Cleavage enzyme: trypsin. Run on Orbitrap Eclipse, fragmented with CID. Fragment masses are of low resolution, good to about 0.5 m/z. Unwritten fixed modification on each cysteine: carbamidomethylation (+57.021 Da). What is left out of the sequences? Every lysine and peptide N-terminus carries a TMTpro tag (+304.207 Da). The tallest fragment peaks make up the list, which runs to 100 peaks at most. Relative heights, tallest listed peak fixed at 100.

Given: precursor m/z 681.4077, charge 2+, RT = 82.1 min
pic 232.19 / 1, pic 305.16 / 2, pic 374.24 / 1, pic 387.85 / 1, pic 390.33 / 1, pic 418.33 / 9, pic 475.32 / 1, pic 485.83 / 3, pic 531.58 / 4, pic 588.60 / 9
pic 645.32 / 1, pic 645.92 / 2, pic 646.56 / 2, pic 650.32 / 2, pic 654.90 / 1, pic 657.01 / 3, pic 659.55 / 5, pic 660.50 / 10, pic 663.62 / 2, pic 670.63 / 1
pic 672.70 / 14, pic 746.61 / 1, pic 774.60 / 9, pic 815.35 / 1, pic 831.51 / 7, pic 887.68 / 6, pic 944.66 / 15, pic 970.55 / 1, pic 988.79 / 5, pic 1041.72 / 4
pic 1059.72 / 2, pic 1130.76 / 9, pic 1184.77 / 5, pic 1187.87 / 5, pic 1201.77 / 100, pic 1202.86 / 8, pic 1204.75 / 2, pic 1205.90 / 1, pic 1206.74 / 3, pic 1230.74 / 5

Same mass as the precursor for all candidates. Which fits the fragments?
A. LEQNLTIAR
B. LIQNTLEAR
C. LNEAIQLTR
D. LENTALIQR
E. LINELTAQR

(E)

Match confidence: confident
Fragment matches: 418.33 b_1, 531.58 b_2, 588.60 y_5, 672.70 precursor-H2O^2, 774.60 b_4, 831.51 y_7, 887.68 b_5, 944.66 y_8, 988.79 b_6, 1041.72 b_7-H2O, 1059.72 b_7, 1187.87 b_8